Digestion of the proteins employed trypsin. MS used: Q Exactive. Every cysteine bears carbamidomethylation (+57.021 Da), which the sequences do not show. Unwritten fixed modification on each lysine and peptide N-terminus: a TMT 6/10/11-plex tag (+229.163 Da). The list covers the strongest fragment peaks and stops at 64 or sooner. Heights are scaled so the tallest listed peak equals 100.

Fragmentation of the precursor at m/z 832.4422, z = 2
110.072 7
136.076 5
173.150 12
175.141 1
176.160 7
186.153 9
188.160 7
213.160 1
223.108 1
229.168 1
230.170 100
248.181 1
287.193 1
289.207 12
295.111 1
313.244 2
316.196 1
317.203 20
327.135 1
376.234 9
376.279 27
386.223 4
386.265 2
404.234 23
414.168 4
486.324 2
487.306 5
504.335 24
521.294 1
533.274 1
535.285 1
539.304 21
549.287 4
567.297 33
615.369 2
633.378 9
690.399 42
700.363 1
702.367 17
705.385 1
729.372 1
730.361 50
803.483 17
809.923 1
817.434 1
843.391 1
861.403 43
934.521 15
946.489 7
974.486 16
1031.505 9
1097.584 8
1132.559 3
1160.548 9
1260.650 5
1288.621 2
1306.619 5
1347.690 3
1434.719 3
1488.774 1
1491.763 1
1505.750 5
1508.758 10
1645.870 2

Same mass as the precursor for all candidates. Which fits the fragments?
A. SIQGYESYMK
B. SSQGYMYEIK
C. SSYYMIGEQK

Choice C (SSYYMIGEQK). Counting the matched b and y ions gives 5 for A, 6 for B and 17 for C.

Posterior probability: 0.99
Fragment matches: 136.076: imm Y, 230.170: whole tag, 289.207: a1, 295.111: int YM, 317.203: b1, 327.135: int YY, 376.279: y1, 386.223: b2-H2O, 404.234: b2, 414.168: int SYY, 486.324: y2-H2O, 487.306: y2-NH3, 504.335: y2, 539.304: a3, 567.297: b3, 615.369: y3-H2O, 633.378: y3, 690.399: y4, 702.367: a4, 730.361: b4, 803.483: y5, 843.391: b5-H2O, 861.403: b5, 934.521: y6, 946.489: a6, 974.486: b6, 1031.505: b7, 1097.584: y7, 1132.559: a8, 1160.548: b8, 1260.650: y8, 1347.690: y9